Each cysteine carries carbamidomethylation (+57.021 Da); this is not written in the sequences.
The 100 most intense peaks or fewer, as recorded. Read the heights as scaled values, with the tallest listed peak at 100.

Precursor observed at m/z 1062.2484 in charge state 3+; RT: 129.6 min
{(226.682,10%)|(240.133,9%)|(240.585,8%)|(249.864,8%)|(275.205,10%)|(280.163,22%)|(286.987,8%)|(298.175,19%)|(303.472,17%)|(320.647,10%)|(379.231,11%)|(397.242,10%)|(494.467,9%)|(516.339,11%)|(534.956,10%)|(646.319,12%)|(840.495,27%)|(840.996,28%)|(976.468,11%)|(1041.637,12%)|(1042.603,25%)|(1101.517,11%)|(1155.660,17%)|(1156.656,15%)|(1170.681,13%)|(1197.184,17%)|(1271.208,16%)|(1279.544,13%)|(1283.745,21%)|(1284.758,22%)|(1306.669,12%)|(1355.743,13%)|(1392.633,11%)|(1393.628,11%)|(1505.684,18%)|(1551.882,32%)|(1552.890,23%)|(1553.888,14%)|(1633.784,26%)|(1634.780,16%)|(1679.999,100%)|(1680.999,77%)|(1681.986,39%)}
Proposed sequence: IGM(+15.99)TQVFAENGDLIPVTVIEAAANVVLQKK
Assignment confidence: high
Mods: oxidation on M3
Elemental formula: C142H238N36O44S
Precursor neutral mass: 3183.723 Da
Fragment ions:
- y16, 1679.999
- y16 M+1, 1680.999
- y16++ M+1, 840.996
- y16++, 840.495
- internal-PVT-H2O, 280.163
- y12 M+1, 1284.758
- y12, 1283.745
- internal-PVT, 298.175
- b12, 1279.544
- y11, 1170.681
- y10, 1041.637
- b6, 646.319
- b13 M+1, 1393.628
- b13, 1392.633
- y4, 516.339
- y2, 275.205
- internal-PVTV, 397.242

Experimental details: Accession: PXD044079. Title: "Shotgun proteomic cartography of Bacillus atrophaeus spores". Organism: Bacillus atrophaeus ATCC 9372. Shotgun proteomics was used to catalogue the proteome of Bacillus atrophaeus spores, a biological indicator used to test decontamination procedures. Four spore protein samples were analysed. The sample was digested using trypsin. Acquisition instrument: Q Exactive HF.